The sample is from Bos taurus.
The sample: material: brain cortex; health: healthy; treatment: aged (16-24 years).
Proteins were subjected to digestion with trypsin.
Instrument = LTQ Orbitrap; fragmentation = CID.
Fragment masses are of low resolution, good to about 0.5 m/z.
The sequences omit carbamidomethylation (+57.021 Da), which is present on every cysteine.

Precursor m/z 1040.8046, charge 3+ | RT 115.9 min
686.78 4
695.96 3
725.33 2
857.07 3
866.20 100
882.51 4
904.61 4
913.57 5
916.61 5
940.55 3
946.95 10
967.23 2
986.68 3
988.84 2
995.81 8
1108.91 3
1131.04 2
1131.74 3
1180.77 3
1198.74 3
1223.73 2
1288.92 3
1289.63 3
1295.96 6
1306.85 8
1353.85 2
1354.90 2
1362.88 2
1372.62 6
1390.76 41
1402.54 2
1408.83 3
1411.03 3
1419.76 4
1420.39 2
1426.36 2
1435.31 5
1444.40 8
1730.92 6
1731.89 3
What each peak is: 1180.77 y10, 1408.83 y12, 1730.92 y15, 866.20 y15^2, 916.61 y16^2, 967.23 y17^2, 995.81 y18^2, 1198.74 y21^2, 1306.85 y23^2, 1419.76 y25^2, 946.95 y25^3, 725.33 b7, 1131.74 b10, 1289.63 b12, 1390.76 b13, 913.57 b17^2, 1444.40 b26^2, 904.61 b17-H2O^2, 1223.73 b23-H2O^2, 1353.85 b25-H2O^2, 1435.31 b26-H2O^2, 1731.89 y15+i
Match: NGQ(-17.03)PESEDKYGTTPPQLDADSSYFLYSK (outside chance); else N(-17.03)GQPESEDKYGTTPPQLDADSSYFLYSK (outside chance)